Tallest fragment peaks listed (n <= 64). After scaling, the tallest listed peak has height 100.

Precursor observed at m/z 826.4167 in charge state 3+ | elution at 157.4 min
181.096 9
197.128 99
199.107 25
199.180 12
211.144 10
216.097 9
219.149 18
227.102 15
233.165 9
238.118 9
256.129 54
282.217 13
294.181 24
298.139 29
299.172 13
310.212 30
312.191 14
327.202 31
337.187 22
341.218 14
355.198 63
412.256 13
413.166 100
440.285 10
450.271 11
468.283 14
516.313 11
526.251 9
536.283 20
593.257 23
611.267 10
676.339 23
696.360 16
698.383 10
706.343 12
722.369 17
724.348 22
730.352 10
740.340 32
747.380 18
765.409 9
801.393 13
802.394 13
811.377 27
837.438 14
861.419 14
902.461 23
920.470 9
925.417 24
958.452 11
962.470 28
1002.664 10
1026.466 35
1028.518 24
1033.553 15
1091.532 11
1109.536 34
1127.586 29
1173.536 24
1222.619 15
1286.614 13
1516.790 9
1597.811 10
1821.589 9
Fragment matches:
b_3-H2O+ 238.118
b_3+ 256.129
y_2+ 294.181
internal PAE 298.139
internal PVI 310.212
internal PTL 312.191
a_4+ 327.202
b_4-H2O+ 337.187
b_4+ 355.198
internal PAED 413.166
a_5+ 440.285
b_5-H2O+ 450.271
b_5+ 468.283
y_4+ 536.283
internal PAEDPT 611.267
y_6-CH4SO+ 676.339
y_6+ 740.340
y_7-CH4SO+ 747.380
b_8+ 765.409
y_7+ 811.377
y_8-CH4SO+ 861.419
y_8+ 925.417
y_9-CH4SO+ 962.470
y_9+ 1026.466
y_10-CH4SO+ 1109.536
y_10+ 1173.536
y_11-CH4SO+ 1222.619
y_11+ 1286.614
y_14+ 1597.811
Sequence: SAPVIPAEDPTLLFTNAGM(ox)NQFK [99%]
PTMs: oxidation on M19 | Formula: C111H173N27O35S | Mass error: -1.0 ppm | Matched intensity: 56%

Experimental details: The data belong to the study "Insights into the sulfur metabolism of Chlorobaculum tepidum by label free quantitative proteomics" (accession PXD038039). Species: Chlorobaculum tepidum TLS. The peptides result from digestion with trypsin. Fragmentation | HCD.